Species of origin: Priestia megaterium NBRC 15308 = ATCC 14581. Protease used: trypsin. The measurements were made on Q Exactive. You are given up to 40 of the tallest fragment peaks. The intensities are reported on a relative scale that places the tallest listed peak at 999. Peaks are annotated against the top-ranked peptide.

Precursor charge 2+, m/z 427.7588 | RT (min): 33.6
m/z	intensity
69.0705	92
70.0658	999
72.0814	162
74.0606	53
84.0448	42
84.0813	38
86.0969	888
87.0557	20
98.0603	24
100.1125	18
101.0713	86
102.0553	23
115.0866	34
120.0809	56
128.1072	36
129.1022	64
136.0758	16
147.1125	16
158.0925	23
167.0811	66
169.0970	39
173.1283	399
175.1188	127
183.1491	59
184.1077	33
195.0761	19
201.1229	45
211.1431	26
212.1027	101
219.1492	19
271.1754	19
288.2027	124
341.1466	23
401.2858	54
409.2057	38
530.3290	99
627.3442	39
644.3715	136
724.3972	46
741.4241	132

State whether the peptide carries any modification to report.
No reportable modification.

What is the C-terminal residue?
Arginine, i.e. R.

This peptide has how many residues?
7 residues long.

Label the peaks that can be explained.
immonium P at 70.07, immonium E-H2O at 84.04, immonium L/I at 86.10, immonium N at 87.06, immonium E at 102.06, y1-NH3 at 158.09, y1 at 175.12, a2 at 183.15, int PN-CO at 184.11, b2 at 211.14, int PN at 212.10, y2-NH3 at 271.18, y2 at 288.20, int PNE at 341.15, y3 at 401.29, y4 at 530.33, y5-NH3 at 627.34, y5 at 644.37, y6-NH3 at 724.40, y6 at 741.42

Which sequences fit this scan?
IPNEILR, very strong

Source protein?
Bifunctional oligoribonuclease and PAP phosphatase nrnA (nrnA, A0A0B6AU59), residues 220 to 226.

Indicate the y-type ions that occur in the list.
y1, y2, y3, y4, y5 and y6.

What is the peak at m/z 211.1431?
Peak m/z 211.1431 -> b2: the first 2 residues (IP), charge 1+.

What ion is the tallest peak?
For m/z 70.0658, the assignment is immonium P: the immonium ion of proline.